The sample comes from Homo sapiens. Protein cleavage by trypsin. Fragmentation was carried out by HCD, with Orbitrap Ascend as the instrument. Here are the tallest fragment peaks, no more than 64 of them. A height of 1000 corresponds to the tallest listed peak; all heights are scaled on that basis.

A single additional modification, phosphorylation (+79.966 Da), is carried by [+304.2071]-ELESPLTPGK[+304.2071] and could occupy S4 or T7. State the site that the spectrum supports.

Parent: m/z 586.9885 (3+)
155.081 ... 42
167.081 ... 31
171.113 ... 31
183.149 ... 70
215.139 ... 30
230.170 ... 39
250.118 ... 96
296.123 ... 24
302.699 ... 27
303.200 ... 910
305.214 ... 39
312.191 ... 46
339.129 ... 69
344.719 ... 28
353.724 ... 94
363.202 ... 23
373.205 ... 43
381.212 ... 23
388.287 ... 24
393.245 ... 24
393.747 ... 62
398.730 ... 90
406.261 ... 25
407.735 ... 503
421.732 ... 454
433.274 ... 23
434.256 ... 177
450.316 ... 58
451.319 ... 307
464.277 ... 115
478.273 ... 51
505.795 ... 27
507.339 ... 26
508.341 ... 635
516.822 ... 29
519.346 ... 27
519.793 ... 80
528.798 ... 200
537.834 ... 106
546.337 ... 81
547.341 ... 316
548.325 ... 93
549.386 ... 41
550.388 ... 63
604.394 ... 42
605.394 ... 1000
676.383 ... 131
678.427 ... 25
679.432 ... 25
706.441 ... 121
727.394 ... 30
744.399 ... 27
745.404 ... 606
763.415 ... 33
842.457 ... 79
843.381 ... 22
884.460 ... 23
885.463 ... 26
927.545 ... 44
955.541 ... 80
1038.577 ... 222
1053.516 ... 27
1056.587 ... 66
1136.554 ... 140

Site: S4. Peptide: [+304.2071]-ELES[+79.9663]PLTPGK[+304.2071]. For y4++ at 353.724, y4 at 706.441 and b6 at 1053.516, S4 gives a match and placement on T7 gives none.

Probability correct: 99%
Ion assignments: y3 (605.394) | y3++ (303.200) | y2 (508.341) | b4-H3PO4 (745.404) | b2 (547.341) | y1 (451.319) | b1 (434.256) | b7-H2O (1136.554) | b3 (676.383) | y4 (706.441) | y4++ (353.724) | b6-H3PO4 (955.541) | b5-H3PO4 (842.457) | b7-H3PO4 (1056.587) | int. PLT (312.191) | int. PG (155.081) | intact tag (305.214) | int. LT (215.139) | y4-H2O++ (344.719) | b6 (1053.516) | a2 (519.346) | a1 (406.261) | b4 (843.381)